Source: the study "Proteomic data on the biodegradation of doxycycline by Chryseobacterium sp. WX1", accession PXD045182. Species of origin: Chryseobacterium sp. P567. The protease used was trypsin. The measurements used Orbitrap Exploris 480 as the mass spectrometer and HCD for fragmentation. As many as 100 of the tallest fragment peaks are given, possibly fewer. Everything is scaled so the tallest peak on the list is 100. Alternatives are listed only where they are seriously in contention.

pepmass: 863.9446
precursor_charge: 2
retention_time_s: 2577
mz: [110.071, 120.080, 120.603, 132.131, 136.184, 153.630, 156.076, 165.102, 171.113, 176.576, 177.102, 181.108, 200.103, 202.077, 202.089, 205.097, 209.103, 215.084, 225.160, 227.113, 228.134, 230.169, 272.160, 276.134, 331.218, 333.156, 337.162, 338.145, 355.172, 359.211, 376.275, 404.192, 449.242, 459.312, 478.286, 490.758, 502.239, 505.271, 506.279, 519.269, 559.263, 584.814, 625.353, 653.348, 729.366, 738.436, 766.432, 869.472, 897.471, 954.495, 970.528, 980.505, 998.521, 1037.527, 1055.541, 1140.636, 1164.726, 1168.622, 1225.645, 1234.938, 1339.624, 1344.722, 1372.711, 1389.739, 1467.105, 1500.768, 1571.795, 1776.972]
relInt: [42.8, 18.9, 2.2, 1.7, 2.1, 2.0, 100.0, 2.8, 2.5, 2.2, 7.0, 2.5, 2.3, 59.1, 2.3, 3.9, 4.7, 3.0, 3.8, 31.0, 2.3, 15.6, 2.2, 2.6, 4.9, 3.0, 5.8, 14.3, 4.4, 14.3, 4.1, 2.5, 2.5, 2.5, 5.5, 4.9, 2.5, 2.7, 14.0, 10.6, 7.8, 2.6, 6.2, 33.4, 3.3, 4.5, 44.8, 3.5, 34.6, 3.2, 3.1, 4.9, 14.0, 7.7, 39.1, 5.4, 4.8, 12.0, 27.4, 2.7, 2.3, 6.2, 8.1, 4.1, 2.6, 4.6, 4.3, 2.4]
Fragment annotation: 156.076 is y(1) | 227.113 is y(2) | 355.172 is y(3) | 502.239 is y(4) | 559.263 is y(5) | 729.366 is y(7) | 359.211 is b(1) | 506.279 is b(2) | 653.348 is b(3) | 766.432 is b(4) | 897.471 is b(5) | 998.521 is b(6) | 1055.541 is b(7) | 1168.622 is b(8) | 1225.645 is b(9) | 1372.711 is b(10) | 1500.768 is b(11) | 1571.795 is b(12) | 209.103 is y(2)-H2O | 337.162 is y(3)-H2O | 338.145 is y(3)-NH3 | 980.505 is b(6)-H2O | 1037.527 is b(7)-H2O | 331.218 is a(1) | 478.286 is a(2) | 625.353 is a(3) | 738.436 is a(4) | 869.472 is a(5) | 970.528 is a(6) | 1140.636 is a(8) | 1344.722 is a(10) | 171.113 is int. GL | 177.102 is int. GF-CO | 200.103 is int. QA | 205.097 is int. GF | 228.134 is int. GLG | 272.160 is int. TGL | 276.134 is int. FQ | 333.156 is int. GFQ | 404.192 is int. GFQA | 110.071 is imm(H) | 120.080 is imm(F) | 230.169 is whole tag
Candidate peptides:
1. [TMT6plex]-EFFLMTGLGFQAH [99%]
Precursor error: -0.3 ppm
Intensity explained: 81%
Protein: OmpA family protein (EU348_11990, A0A411DNB2)
Position in protein: 105-117
Observed mass: 1725.875 Da
Order not shown by the fragments: none